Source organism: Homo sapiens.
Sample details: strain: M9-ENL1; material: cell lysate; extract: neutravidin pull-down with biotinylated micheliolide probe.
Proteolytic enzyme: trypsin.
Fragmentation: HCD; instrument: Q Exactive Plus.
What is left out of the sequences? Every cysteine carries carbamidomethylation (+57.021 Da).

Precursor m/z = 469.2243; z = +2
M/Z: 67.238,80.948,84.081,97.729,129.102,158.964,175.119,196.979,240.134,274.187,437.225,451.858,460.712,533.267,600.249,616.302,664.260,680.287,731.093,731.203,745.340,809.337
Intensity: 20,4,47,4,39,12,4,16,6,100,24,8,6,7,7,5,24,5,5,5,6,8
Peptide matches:
1) KEM[Oxidation]SGDVR: secure, 99%
Modifications: oxidation on M3 | Monoisotopic mass: 936.4335 Da | Precursor error: +0.6 ppm | Explained intensity: 64% | Bond coverage: 4 of 7 | Source protein: Annexin A6 (ANXA6, P08133) | Taxon: Homo sapiens
Matched peaks:
274.187 → y_2
84.081 → K-NH3 immonium
664.260 → b_6
437.225 → precursor-CH4SO²⁺
809.337 → y_7
533.267 → y_5
460.712 → precursor-NH3²⁺
240.134 → b_2-H2O
616.302 → y_6-CH4SO
175.119 → y_1